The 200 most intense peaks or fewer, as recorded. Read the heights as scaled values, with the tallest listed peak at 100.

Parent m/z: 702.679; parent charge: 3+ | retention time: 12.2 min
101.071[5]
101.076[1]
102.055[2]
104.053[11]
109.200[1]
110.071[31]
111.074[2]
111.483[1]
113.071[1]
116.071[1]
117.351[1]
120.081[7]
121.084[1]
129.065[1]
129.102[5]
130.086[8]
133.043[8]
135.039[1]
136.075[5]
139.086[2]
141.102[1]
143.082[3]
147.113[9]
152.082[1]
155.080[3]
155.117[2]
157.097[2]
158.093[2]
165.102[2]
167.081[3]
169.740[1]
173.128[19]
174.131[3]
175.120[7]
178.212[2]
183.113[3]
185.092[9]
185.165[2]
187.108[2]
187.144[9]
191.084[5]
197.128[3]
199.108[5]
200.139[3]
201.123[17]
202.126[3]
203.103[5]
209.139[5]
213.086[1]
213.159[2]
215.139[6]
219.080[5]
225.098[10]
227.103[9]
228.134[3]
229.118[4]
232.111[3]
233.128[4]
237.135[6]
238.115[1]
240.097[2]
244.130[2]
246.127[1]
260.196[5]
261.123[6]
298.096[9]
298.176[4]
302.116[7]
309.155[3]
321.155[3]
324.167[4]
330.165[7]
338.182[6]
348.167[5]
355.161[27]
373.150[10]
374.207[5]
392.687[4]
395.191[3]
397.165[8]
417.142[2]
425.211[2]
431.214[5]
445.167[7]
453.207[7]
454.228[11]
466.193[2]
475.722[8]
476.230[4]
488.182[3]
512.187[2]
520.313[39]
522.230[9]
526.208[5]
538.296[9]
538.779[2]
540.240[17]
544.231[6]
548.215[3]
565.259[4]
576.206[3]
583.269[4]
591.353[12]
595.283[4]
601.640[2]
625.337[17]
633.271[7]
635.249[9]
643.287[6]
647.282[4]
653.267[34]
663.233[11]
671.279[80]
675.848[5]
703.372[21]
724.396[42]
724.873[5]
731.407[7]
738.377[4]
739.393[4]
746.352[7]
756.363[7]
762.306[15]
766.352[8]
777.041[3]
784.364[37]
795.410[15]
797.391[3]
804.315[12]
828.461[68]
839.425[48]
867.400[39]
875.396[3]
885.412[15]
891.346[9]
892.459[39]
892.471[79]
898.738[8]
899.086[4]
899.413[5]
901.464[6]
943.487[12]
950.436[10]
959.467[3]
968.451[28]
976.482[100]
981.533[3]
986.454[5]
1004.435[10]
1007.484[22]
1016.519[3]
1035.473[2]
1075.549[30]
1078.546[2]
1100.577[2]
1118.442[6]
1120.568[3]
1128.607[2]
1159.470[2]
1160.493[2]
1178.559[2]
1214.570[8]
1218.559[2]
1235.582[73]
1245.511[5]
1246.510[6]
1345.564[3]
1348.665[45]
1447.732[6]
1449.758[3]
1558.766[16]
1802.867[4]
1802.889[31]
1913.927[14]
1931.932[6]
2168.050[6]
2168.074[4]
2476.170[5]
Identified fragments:
m/z 147.11: y1 +K
m/z 260.20: y2 +I
m/z 520.31: y4 +PY
m/z 591.35: y5 +A
m/z 738.38: y6 +M[+15.9949]
m/z 795.41: y7 +G
m/z 892.46: y8 +P
m/z 1007.48: y9 +D
m/z 1120.57: y10 +L
m/z 225.10: b2 +HS
m/z 324.17: b3 +V
m/z 453.21: b4 +E
m/z 540.24: b5 +S
m/z 671.28: b6 +M
m/z 784.36: b7 +I
m/z 392.69: b7++
m/z 885.41: b8 +T
m/z 986.45: b9 +T
m/z 1214.57: b11 +LD
m/z 129.10: y1-H2O
m/z 130.09: y1-NH3
m/z 731.41: y7-CH4SO
m/z 828.46: y8-CH4SO
m/z 943.49: y9-CH4SO
m/z 522.23: b5-H2O
m/z 653.27: b6-H2O
m/z 766.35: b7-H2O
m/z 867.40: b8-H2O
m/z 968.45: b9-H2O
m/z 425.21: a4
m/z 643.29: a6
m/z 302.12: internal PGM[+15.9949]
m/z 330.17: internal TLD
m/z 373.15: internal PGM[+15.9949]A
m/z 374.21: internal PYI
m/z 417.14: internal DPGM[+15.9949]
m/z 431.21: internal TTLD
m/z 633.27: internal PGM[+15.9949]APY
m/z 102.06: imm. E
m/z 104.05: imm. M
m/z 110.07: imm. H
m/z 136.08: imm. Y
m/z 111.07: imm. H M+1
ID: HSVESMITTLDPGM[+15.9949]APYIK, probability 0.99
Chemical formula: C92H148N22O30S2
Matched intensity: 38%
Observed mass: 2105.015 Da
Order taken from the database: H1-S2, P16-Y17
Further peaks fit a co-eluting peptide: ISMFC[+57.0215]HVEPEQVIC[+57.0215]VHDVSSIYR (4+, m/z 702.08): y1 175.12, b2 201.12, y2 338.18, y4 538.30, y6 724.40, y7 839.43, y8 976.48, b8 1004.44, y9 1075.55, y10 1235.58, y11 1348.67, y12 1447.73

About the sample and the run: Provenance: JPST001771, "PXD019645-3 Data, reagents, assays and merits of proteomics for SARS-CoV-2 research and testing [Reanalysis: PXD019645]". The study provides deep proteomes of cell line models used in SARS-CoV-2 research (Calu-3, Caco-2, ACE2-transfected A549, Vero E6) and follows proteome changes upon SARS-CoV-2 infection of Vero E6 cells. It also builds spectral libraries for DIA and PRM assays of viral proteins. Experimental condition: material: cells. Protease for the digest: trypsin. Instrument: Orbitrap Fusion Lumos.